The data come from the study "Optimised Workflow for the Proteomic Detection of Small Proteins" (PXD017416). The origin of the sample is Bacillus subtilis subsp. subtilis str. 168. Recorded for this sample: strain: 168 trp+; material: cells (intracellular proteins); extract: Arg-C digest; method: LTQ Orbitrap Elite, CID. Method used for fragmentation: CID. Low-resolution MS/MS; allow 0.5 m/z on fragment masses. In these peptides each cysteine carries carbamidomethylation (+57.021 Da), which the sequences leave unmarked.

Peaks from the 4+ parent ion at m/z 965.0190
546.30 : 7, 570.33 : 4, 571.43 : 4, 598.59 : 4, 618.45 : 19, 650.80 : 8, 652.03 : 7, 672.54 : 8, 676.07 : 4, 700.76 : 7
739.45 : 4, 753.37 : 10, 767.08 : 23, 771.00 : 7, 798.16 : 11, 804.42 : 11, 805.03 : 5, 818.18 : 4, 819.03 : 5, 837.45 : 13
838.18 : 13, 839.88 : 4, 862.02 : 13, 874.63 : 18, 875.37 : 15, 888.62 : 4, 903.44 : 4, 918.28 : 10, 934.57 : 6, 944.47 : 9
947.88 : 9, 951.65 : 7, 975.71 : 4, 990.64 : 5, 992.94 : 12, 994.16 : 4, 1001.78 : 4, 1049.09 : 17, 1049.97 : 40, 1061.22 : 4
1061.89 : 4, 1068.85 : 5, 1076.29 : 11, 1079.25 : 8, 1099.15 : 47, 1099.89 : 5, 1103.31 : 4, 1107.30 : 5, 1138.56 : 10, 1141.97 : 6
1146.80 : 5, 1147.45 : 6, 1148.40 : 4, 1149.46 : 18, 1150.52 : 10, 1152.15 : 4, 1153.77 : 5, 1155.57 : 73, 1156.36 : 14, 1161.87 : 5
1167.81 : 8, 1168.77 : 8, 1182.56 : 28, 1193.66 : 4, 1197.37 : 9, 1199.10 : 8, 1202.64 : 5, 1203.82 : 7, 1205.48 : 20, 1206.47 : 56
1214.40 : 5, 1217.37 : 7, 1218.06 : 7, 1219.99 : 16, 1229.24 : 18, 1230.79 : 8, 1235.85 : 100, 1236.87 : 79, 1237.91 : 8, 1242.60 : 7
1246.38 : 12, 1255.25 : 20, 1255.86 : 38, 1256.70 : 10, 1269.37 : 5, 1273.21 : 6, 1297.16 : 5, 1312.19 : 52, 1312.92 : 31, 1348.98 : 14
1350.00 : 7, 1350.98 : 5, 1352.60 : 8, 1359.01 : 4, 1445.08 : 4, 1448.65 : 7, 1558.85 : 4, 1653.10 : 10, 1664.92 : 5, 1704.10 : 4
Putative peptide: SLLPDPVETLKASEQLLEEGFIVLPYTSDDVVLAR
Match confidence: 99%
Modified residues: none | Theoretical neutral mass: 3856.0398 Da | Backbone bonds with an ion: 11 of 34 | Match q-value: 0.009 | Protein match: Thiazole synthase (thiG, O31618) | Protein positions: 107-141 | Species: Bacillus subtilis | Order not shown by the fragments: S1-L2, L3-L16, E19-F21, I22-V23, S28-D29, D30-R35
Fragment matches: y11^2 (618.45), y6 (672.54), y8 (874.63), b17^2 (918.28), y17^2 (947.88), y9 (975.71), y19^2 (1068.85), y10 (1138.56), b21^2 (1149.46), y33^3 (1219.99), y11 (1235.85), y11 M+1 (1236.87), b23-H2O^2 (1246.38), b23^2 (1255.25), b24^2 (1312.19), y12 (1348.98), y12 M+1 (1350.00), b16-H2O (1704.10)